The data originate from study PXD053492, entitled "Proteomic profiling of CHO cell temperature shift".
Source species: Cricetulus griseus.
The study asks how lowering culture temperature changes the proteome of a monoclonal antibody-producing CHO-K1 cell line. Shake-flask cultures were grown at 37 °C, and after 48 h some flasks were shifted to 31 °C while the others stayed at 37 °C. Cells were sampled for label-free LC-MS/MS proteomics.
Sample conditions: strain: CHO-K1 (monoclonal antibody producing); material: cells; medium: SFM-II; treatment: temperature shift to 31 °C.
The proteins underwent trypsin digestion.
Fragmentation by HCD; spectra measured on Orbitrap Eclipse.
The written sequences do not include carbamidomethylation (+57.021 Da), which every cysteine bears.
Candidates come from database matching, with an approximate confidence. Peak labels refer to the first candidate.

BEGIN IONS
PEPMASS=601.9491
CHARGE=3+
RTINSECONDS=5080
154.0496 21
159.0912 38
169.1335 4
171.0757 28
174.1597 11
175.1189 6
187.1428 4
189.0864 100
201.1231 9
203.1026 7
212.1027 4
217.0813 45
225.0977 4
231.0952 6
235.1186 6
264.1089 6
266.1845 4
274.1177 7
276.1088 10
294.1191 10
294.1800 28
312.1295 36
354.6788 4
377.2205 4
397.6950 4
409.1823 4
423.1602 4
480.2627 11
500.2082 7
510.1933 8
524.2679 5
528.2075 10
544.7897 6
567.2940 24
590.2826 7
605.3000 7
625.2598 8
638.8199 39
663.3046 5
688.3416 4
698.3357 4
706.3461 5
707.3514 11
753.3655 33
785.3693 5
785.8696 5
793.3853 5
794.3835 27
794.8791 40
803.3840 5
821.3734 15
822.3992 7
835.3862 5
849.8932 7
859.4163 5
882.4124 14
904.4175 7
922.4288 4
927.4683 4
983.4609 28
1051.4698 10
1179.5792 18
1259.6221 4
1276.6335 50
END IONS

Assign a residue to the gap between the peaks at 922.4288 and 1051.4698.
Measured gap 129.0410 versus residue mass 129.0426: a match to glutamate (E).

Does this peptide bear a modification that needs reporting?
None to report.

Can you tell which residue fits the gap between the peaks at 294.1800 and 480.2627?
The peaks are 186.0827 apart, matching tryptophan (W) with residue mass 186.0793.

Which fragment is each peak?
294.18 (y2), 480.26 (y3), 567.29 (y4), 753.37 (y5), 882.41 (y6), 983.46 (y7), 1179.58 (y9), 1276.63 (y10), 638.82 (y10++), 707.35 (y11++), 794.38 (y13++), 217.08 (b2), 528.21 (b5), 625.26 (b6), 821.37 (b8), 922.43 (b9), 1051.47 (b10), 1259.62 (y10-NH3), 698.34 (y11-H2O++), 785.37 (y13-H2O++), 785.87 (y13-NH3++), 849.89 (y14-H2O++), 510.19 (b5-H2O), 904.42 (b9-H2O), 189.09 (a2), 500.21 (a5), 793.39 (a8), 201.12 (int VT), 203.10 (int TE-CO), 225.10 (int SH), 231.10 (int TE), 235.12 (int HP), 274.12 (int WS), 294.12 (int SSH-H2O), 312.13 (int SSH), 409.18 (int SSHP), 524.27 (int PPVTE), 159.09 (immonium W), 794.88 (y13++ isotope)

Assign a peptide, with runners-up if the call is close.
SESSHPPVTEWSWFK 99%

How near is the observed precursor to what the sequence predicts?
A theoretical m/z of 601.9494 puts the error at -0.5 ppm.

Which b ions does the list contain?
b2, b5, b6, b8, b9 and b10.

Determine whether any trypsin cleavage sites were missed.
No site was missed.